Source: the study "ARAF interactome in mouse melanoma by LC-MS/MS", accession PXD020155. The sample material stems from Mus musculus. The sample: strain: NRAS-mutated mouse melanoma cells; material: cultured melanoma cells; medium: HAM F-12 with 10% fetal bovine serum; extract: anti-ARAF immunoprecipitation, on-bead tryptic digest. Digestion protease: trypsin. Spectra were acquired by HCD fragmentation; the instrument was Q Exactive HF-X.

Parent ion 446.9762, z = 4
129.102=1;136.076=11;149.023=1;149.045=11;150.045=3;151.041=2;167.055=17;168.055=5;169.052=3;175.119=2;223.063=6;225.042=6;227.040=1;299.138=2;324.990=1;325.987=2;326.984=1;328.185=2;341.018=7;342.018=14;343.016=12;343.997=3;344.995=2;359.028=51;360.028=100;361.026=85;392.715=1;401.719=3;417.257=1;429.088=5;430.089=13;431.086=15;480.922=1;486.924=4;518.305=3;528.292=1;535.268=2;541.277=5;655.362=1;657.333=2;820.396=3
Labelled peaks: {"175.119": "y1 +R", "417.257": "y3 +NK", "518.305": "y4 +T", "655.362": "y5 +H", "328.185": "y5^2+", "401.719": "y6^2+ +F", "486.924": "y12^3+", "541.277": "y13^3+ +Y", "392.715": "y6-H2O^2+", "299.138": "a2", "136.076": "Y immonium"}
Peptide candidates: {"YYTRLGNDFHTNKR": 0.90}
PTMs: none
Calculated mass: 1783.8754 Da
Mass error: +0.2 ppm
Share of listed intensity explained: 9%
Cleavages seen: 7 of 13
Protein: Small ribosomal subunit protein eS17 (Rps17, P63276)
Residues: 20-33
Order not fixed by the main ion series: T3-D8, N12-K13